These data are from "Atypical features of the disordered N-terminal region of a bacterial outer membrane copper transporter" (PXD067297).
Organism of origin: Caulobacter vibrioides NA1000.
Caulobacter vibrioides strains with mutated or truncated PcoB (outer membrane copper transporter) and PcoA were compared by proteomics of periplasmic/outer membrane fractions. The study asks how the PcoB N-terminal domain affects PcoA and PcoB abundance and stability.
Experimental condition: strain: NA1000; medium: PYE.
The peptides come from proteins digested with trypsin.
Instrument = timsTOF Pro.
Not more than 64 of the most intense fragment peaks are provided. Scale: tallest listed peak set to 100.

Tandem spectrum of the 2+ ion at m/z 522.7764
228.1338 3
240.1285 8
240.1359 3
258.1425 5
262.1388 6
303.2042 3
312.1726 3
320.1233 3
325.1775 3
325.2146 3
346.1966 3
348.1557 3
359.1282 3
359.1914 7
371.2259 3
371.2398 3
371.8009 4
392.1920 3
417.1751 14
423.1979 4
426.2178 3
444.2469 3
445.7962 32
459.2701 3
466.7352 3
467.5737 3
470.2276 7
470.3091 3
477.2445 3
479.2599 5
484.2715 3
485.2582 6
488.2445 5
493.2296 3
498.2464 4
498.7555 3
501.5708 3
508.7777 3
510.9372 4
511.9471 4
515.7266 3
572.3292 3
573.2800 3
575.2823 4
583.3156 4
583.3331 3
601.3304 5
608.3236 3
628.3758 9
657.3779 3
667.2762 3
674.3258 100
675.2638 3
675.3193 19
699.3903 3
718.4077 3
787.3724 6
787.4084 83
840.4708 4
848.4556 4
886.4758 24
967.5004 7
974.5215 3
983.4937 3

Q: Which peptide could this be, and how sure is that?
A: ASVITRPDW (very strong)

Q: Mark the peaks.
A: 320.1233: y2 +DW, 417.1751: y3 +P, 573.2800: y4 +R, 674.3258: y5 +T, 787.4084: y6 +I, 886.4758: y7 +V, 258.1425: b3 +ASV, 371.2259: b4 +I, 628.3758: b6 +TR, 240.1359: b3-18, 371.2398: int ITR, 470.3091: int VITR

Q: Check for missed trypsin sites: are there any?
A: No.

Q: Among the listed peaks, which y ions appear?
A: y2, y3, y4, y5, y6 and y7.